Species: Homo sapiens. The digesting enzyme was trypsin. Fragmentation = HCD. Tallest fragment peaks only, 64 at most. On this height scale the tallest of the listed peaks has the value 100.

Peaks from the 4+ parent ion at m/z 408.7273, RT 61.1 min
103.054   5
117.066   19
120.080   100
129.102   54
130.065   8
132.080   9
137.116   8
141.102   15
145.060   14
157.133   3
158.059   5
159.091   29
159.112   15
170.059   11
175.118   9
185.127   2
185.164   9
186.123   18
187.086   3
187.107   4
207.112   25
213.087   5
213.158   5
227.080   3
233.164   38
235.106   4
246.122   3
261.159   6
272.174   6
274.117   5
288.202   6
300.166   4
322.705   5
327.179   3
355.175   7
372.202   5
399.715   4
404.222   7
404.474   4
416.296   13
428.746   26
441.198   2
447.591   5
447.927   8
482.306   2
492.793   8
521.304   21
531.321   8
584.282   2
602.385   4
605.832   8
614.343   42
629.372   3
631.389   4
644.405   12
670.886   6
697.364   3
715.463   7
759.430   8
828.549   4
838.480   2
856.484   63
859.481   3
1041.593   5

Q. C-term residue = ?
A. Arginine, R.

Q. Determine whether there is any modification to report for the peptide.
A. No.

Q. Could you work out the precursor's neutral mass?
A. It comes to 1630.880 Da, via (m/z − 1.00728) × 4.

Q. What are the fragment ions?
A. 120.080 = imm. F | 856.484 = y7 | 614.343 = y10^2+ | 233.164 = internal-FL-CO | 159.091 = imm. W | 428.746 = y7^2+ | 207.112 = internal-SF-CO | 521.304 = y9^2+ | 117.066 = a2 | 186.123 = internal-GK | 145.060 = b2 | 416.296 = y3 | 644.405 = y5 | 175.118 = y1 | 605.832 = y10-NH3^2+ | 492.793 = y8^2+ | 759.430 = y6 | 531.321 = y4 | 404.222 = precursor-H2O^4+ | 261.159 = internal-FL | 670.886 = y11^2+ | 288.202 = y2 | 213.087 = internal-PD | 322.705 = y5^2+ | 372.202 = internal-WGK | 274.117 = b3-H2O | 447.591 = y11^3+ | 1041.593 = y9 | 404.474 = precursor-H2O^4+ isotope | 235.106 = internal-SF | 441.198 = internal-PDLD | 838.480 = y7-H2O

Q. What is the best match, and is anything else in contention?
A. GSFLWGKPDLDKIR
Certainty: 99%